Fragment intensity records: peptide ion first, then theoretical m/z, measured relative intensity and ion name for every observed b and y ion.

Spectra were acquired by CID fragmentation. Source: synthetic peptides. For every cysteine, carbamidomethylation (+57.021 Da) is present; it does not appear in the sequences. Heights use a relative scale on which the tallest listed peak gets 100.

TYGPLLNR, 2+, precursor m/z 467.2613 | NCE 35
175.12 1 y1
258.17 1 y4++
265.12 27 b2
289.16 4 y2
306.70 3 y5++
322.14 8 b3
335.21 12 y6++
402.25 4 y3
416.74 3 y7++
419.19 1 b4
515.33 1 y4
532.28 1 b5
612.38 14 y5
645.36 2 b6
669.40 100 y6
759.40 1 b7
832.47 1 y7

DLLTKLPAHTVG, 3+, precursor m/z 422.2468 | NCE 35
175.11 1 y2
207.11 1 y4++
229.12 20 b2
276.16 1 y3
286.18 1 b5++
291.16 17 y6++
342.72 10 b6++
391.24 3 b7++
411.75 2 y8++
413.21 8 y4
426.76 1 b8++
443.25 1 b4
462.27 37 y9++
484.25 1 y5
495.29 1 b9++
518.81 100 y10++
545.82 1 b10++
571.34 5 b5
575.35 1 y11++
581.30 17 y6
595.35 5 b11++
684.43 4 b6
694.39 1 y7
781.48 1 b7
822.48 1 y8
923.53 1 y9
989.58 1 b9

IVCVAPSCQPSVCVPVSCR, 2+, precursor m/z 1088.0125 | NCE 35
335.15 1 y2
373.19 3 b3
422.18 7 y3
472.26 4 b4
521.25 1 y4
532.25 1 y9++
543.30 15 b5
580.78 1 y10++
618.30 89 y5
640.35 1 b6
717.37 11 y6
724.83 1 y12++
727.38 1 b7
768.34 1 y13++
816.87 57 y14++
852.39 27 y15++
877.40 38 y7
887.41 5 b8
901.92 8 y16++
976.47 6 y8
981.94 29 y17++
1015.47 33 b9
1031.47 1 y18++
1063.50 3 y9
1112.52 1 b10
1160.56 65 y10
1199.55 3 b11
1288.61 10 y11
1298.62 21 b12
1448.64 6 y12
1458.65 7 b13
1535.68 3 y13
1557.72 54 b14
1632.73 100 y14
1654.78 1 b15
1703.77 20 y15
1753.84 7 b16
1802.83 2 y16
1840.88 2 b17
1962.87 1 y17